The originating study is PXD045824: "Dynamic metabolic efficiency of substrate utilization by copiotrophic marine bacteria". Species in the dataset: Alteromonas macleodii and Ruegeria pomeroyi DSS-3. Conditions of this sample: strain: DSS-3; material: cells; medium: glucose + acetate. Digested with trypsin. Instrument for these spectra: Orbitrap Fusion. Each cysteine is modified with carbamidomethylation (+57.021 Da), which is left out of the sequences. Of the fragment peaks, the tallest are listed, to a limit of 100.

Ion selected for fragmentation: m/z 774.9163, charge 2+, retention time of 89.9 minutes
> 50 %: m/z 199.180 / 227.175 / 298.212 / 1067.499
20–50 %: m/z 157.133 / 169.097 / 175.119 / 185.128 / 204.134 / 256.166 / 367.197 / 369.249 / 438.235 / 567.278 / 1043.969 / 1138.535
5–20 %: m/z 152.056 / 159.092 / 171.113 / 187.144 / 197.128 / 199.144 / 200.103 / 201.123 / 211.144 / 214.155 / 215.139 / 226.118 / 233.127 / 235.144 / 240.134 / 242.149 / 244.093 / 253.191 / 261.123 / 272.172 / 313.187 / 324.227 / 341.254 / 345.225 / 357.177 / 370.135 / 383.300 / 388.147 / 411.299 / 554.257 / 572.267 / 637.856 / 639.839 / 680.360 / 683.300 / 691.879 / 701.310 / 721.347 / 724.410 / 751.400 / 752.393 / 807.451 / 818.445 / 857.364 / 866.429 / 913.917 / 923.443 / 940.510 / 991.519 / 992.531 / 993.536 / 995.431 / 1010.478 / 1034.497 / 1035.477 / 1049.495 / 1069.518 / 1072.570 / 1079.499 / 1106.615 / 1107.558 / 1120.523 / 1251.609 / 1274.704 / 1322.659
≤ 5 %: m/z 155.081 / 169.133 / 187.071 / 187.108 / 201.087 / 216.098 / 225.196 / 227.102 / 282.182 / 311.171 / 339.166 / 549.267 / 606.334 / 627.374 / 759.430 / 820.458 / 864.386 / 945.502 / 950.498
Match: LIALAGSGDAIEAYGK, very strong, 99%
Modifications: none
Formula: C69H113N17O23
Monoisotopic mass: 1547.8195 Da
Matched intensity: 58%
Backbone bonds with an ion: 13 of 15
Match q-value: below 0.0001
Taxon: Ruegeria pomeroyi
Precursor neutral mass: 1547.818 Da
Order not shown by the fragments: G15-K16
Marked peaks:
- 298.212: b3
- 227.175: b2
- 199.180: a2
- 1067.499: y11
- 1138.535: y12
- 185.128: int IA
- 567.278: y5
- 438.235: y4
- 369.249: int IALA
- 157.133: int IA-CO
- 256.166: int ALA
- 367.197: y3
- 204.134: y2
- 1322.659: y14
- 923.443: y9
- 751.400: y7
- 1010.478: y10
- 1251.609: y13
- 313.187: int ALAG
- 383.300: a4
- 680.360: y6
- 411.299: b4
- 866.429: y8
- 244.093: int GDA
- 1120.523: y12-H2O
- 1049.495: y11-H2O
- 242.149: int LAG
- 357.177: int GDAI
- 216.098: int AGS
- 187.071: int DA
- 201.087: int EA
- 549.267: y5-H2O
- 187.108: y2-NH3